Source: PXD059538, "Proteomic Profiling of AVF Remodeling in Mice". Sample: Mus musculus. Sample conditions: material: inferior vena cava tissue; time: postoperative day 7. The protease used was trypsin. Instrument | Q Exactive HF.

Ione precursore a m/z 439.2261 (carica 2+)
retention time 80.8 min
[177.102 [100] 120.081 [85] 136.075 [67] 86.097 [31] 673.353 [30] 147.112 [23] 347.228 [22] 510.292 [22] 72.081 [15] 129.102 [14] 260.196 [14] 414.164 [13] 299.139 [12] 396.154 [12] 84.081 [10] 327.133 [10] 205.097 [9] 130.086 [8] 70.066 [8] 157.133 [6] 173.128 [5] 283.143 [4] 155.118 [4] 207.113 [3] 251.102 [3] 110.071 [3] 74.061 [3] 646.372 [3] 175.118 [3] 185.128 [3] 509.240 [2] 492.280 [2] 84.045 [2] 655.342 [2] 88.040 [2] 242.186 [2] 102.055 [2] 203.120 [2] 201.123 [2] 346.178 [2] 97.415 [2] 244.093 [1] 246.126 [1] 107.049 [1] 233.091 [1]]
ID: GFYYSLK
Match confidence: confident, 99%
Runners-up: none found
Modifications: none | Chemical formula: C44H60N8O11 | Theoretical neutral mass: 876.4382 Da | Matched intensity: 87% | Bond coverage: 5 of 6 | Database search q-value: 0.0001 | From protein: Microfibril-associated glycoprotein 4 (Mfap4, Q9D1H9) | Position in protein: 242-248 | Taxon: Mus musculus | Precursor neutral mass: 876.438 Da
Assignments: 147.112 (y1) | 260.196 (y2) | 347.228 (y3) | 510.292 (y4) | 673.353 (y5) | 205.097 (b2) | 129.102 (y1-18) | 130.086 (y1-17) | 242.186 (y2-18) | 492.280 (y4-18) | 655.342 (y5-18) | 177.102 (a2) | 173.128 (internal SL-28) | 201.123 (internal SL) | 233.091 (internal YS-18) | 251.102 (internal YS) | 299.139 (internal YY-28) | 327.133 (internal YY) | 396.154 (internal YYS-18) | 414.164 (internal YYS) | 84.081 (Imm-K-17) | 86.097 (Imm-L/I) | 120.081 (Imm-F) | 136.075 (Imm-Y)